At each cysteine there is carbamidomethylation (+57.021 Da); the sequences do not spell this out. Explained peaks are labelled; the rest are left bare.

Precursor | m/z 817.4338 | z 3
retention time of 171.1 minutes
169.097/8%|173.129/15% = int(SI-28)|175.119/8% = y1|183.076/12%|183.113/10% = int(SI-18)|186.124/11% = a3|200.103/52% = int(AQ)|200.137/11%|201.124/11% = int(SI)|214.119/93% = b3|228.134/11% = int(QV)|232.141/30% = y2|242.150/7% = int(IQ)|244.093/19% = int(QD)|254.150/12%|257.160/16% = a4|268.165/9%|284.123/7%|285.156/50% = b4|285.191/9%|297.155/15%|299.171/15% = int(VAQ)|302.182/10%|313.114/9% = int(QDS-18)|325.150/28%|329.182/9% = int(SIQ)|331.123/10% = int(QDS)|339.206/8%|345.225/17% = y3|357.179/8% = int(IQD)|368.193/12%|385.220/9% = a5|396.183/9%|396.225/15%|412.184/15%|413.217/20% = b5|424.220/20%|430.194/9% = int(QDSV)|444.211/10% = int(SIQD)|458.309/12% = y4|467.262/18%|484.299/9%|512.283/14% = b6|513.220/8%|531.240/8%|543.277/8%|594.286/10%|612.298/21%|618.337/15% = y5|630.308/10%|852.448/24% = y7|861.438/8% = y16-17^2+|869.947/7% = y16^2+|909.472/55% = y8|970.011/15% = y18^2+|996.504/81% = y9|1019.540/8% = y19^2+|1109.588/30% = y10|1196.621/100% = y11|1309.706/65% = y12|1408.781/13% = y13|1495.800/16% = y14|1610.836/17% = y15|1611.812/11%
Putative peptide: GGVAQVSIQDSVISLSGPHCIIGR
How sure: 0.99
Lower-ranked matches: -
Monoisotopic mass: 2449.2747 Da
Error: +2.0 ppm
Share of listed intensity explained: 75%
Backbone bonds with an ion: 19 of 23
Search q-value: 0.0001
Measured neutral mass: 2449.280 Da
Stretches of unproven order: G1-V3, S7-I8, P18-H19

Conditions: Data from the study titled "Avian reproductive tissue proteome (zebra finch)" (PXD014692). The material is from Taeniopygia guttata. The sample: run type: fraction series; extract: RIPA buffer protein extract, SDS-PAGE in-gel tryptic digest. Digestion protease: trypsin. Spectra were acquired by HCD fragmentation; the instrument was Q Exactive.